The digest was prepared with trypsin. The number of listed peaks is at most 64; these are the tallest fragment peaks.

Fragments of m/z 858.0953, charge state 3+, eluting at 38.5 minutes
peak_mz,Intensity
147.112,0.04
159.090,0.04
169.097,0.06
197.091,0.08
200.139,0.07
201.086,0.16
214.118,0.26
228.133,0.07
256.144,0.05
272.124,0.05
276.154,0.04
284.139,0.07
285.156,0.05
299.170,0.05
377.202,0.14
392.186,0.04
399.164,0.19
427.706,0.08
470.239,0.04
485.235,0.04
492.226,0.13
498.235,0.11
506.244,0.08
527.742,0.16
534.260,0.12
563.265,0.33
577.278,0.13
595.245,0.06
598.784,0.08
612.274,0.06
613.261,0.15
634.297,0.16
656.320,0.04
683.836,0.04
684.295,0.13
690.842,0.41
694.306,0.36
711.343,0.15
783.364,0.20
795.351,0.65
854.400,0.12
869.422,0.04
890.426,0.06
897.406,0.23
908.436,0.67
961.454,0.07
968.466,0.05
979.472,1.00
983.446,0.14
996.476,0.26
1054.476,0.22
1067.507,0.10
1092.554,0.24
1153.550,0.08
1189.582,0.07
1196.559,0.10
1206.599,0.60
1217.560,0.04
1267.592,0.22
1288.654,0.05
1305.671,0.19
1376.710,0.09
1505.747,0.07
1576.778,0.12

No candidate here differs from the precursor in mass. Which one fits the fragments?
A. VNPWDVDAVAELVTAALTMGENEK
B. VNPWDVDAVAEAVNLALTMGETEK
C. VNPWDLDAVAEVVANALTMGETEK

B. Match counts for b and y ions: 12 for A, 23 for B and 11 for C.

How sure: confident
Assignments: 147.112 = y1+ | 276.154 = y2+ | 377.202 = y3+ | 506.244 = y4+ | 563.265 = y5+ | 694.306 = y6+ | 795.351 = y7+ | 908.436 = y8+ | 979.472 = y9+ | 1092.554 = y10+ | 1206.599 = y11+ | 1305.671 = y12+ | 1376.710 = y13+ | 1505.747 = y14+ | 1576.778 = y15+ | 214.118 = b2+ | 612.274 = b5+ | 711.343 = b6+ | 897.406 = b8+ | 996.476 = b9+ | 1067.507 = b10+ | 1196.559 = b11+ | 1267.592 = b12+ | 890.426 = y8-H2O+ | 961.454 = y9-H2O+ | 1189.582 = y11-NH3+ | 197.091 = b2-NH3+ | 595.245 = b5-NH3+ | 200.139 = int. NL-CO | 201.086 = int. AE | 228.133 = int. NL | 256.144 = int. PW-CO | 272.124 = int. AEA | 284.139 = int. PW | 285.156 = int. AVN | 299.170 = int. NLA | 399.164 = int. PWD | 498.235 = int. PWDV | 613.261 = int. PWDVD | 684.295 = int. PWDVDA | 159.090 = Imm-W